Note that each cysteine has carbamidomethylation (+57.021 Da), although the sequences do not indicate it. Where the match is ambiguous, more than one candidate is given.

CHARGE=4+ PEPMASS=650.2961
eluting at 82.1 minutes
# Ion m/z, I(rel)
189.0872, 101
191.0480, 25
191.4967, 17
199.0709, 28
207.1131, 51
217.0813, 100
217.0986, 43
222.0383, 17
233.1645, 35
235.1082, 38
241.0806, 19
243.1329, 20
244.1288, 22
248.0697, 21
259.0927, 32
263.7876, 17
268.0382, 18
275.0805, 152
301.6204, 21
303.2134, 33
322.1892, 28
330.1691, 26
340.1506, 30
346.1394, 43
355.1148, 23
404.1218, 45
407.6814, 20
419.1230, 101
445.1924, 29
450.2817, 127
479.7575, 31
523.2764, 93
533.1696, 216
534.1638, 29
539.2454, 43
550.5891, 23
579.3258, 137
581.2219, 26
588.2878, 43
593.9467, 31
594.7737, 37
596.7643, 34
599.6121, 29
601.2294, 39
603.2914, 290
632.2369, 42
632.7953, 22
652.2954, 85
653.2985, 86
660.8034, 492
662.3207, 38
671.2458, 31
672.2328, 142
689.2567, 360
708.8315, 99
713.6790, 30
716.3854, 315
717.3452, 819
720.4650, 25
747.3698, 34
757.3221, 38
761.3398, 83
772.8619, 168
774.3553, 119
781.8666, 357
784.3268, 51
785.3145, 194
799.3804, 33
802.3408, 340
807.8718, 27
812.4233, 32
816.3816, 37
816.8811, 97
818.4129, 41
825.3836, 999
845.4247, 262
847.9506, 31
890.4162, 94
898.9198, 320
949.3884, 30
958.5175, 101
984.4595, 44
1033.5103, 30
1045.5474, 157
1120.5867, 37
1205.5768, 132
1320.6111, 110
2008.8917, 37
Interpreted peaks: y2 (303.2134) | y3 (450.2817) | y4 (579.3258) | y5 (716.3854) | y6 (845.4247) | y7 (958.5175) | y7++ (479.7575) | y8 (1045.5474) | y8++ (523.2764) | y9 (1205.5768) | y9++ (603.2914) | y10 (1320.6111) | y10++ (660.8034) | y11++ (717.3452) | y12++ (781.8666) | y13++ (825.3836) | y13+++ (550.5891) | y14++ (898.9198) | y14+++ (599.6121) | y17++ (1033.5103) | b2 (275.0805) | b3 (404.1218) | b4 (533.1696) | b5 (632.2369) | b6 (689.2567) | b7 (802.3408) | y9-NH3++ (594.7737) | y10-NH3++ (652.2954) | y11-NH3++ (708.8315) | y12-H2O++ (772.8619) | y13-H2O++ (816.3816) | y13-NH3++ (816.8811) | y14-NH3++ (890.4162) | b6-H2O (671.2458) | b6-NH3 (672.2328) | b7-H2O (784.3268) | b7-NH3 (785.3145) | internal SE-CO (189.0872) | internal SE-H2O (199.0709) | internal FS-CO (207.1131) | internal SE (217.0813) | internal FS-H2O (217.0986) | internal FS (235.1082) | internal EE-H2O (241.0806) | internal EL (243.1329) | internal CS (248.0697) | internal EE (259.0927) | internal SEL (330.1691) | internal CEE (419.1230) | internal SELD (445.1924)
Assignment: NCEEVGLFSELDCSLEHEFRK, probability 99%
Mods: only the fixed ones
Chemical formula: C110H168N30O39S2
Calculated mass: 2597.1526 Da
Error: +1.0 ppm
Protein's organism: Homo sapiens
Residues the ladder does not order: N1-C2, R20-K21

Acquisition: Taxon: Homo sapiens. Recorded for this sample: strain: U2OS; extract: His10-SUMO-2 conjugate purification (denaturing). The sample was digested using trypsin. Fragmentation method: HCD.